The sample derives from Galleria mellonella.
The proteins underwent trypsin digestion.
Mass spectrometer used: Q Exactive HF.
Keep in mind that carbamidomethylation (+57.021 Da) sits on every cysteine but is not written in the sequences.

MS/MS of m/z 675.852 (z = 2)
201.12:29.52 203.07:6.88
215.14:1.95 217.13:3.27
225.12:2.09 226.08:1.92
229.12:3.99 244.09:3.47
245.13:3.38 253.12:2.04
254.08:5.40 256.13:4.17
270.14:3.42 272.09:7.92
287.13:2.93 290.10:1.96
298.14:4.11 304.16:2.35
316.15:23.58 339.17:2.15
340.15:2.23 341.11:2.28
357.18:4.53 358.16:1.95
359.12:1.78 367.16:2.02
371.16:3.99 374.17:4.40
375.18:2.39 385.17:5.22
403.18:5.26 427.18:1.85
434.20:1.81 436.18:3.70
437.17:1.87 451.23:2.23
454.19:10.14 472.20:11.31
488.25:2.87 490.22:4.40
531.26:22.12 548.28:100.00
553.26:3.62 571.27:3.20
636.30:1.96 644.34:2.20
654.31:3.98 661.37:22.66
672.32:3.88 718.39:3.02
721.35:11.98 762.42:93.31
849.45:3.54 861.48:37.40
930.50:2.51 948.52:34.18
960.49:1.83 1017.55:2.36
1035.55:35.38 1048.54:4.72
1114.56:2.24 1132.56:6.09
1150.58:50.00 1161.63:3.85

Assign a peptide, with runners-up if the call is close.
#1 SLDSSVTIPFER (prob. 0.99)

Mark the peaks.
201.12 = b_2+ | 203.07 = internal-DS | 215.14 = internal-TI | 217.13 = internal-PF-CO | 229.12 = internal-LD | 245.13 = internal-PF | 272.09 = internal-DSS-H2O | 287.13 = y_2-NH3+ | 290.10 = internal-DSS | 298.14 = b_3-H2O+ | 304.16 = y_2+ | 316.15 = b_3+ | 374.17 = internal-PFE | 385.17 = b_4-H2O+ | 403.18 = b_4+ | 434.20 = y_3-NH3+ | 451.23 = y_3+ | 472.20 = b_5-H2O+ | 490.22 = b_5+ | 531.26 = y_4-NH3+ | 548.28 = y_4+ | 571.27 = b_6-H2O+ | 644.34 = y_5-NH3+ | 661.37 = y_5+ | 672.32 = b_7-H2O+ | 762.42 = y_6+ | 861.48 = y_7+ | 930.50 = y_8-H2O+ | 948.52 = y_8+ | 1017.55 = y_9-H2O+ | 1035.55 = y_9+ | 1132.56 = y_10-H2O+ | 1150.58 = y_10+
Probable co-eluting peptide: TVENFFQLAQKPAGEGYK (3+), giving 553.26 = y_5+ | 721.35 = y_7+ | 849.45 = y_8+ | 1048.54 = y_10+ | 1161.63 = y_11+